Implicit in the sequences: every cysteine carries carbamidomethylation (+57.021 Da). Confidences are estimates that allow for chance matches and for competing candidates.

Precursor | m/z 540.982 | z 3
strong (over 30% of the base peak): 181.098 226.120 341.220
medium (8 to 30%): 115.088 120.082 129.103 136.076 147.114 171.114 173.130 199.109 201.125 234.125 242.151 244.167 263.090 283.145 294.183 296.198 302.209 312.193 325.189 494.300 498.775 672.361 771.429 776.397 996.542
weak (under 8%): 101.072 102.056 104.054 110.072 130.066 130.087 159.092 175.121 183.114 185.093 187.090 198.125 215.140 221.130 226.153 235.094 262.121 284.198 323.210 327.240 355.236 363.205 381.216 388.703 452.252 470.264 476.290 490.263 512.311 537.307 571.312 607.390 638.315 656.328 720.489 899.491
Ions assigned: {"101.072": "imm Q", "102.056": "imm E", "129.103": "y1-H2O", "130.087": "y1-NH3", "147.114": "y1", "171.114": "y3++", "173.130": "a2", "181.098": "PT-H2O internal", "183.114": "b2-H2O", "198.125": "PQ-CO internal", "199.109": "PT internal", "201.125": "b2", "215.140": "TL internal", "226.120": "PQ internal", "244.167": "y2", "294.183": "IPT-H2O internal", "296.198": "b3-H2O", "312.193": "IPT internal", "323.210": "y3-H2O", "325.189": "PQV internal", "341.220": "y3", "452.252": "y4-H2O", "470.264": "y4", "490.263": "y9-NH3++", "494.300": "b5-H2O", "498.775": "y9++", "512.311": "b5", "537.307": "PTLPQ internal", "571.312": "y5", "607.390": "b6-H2O", "656.328": "PQVTTE internal", "672.361": "y6", "771.429": "y7", "899.491": "y8", "996.542": "y9"}
Sequence: LSIPTLPQVTTEPPK
Certainty: confident
Alternatives: none
Modified residues: none | Formula: C74H125N17O23 | Intensity explained: 70% | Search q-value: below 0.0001 | Taxon: Candida albicans | Neutral mass: 1619.924 Da

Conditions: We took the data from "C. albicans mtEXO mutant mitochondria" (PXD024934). The sample is from Candida albicans. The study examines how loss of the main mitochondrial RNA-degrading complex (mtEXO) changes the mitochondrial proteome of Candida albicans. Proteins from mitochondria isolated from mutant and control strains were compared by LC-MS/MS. Conditions of this sample: material: isolated mitochondria; extract: FASP trypsin digest. Protein cleavage by trypsin. Spectra were acquired by HCD fragmentation; the instrument was LTQ Orbitrap Elite.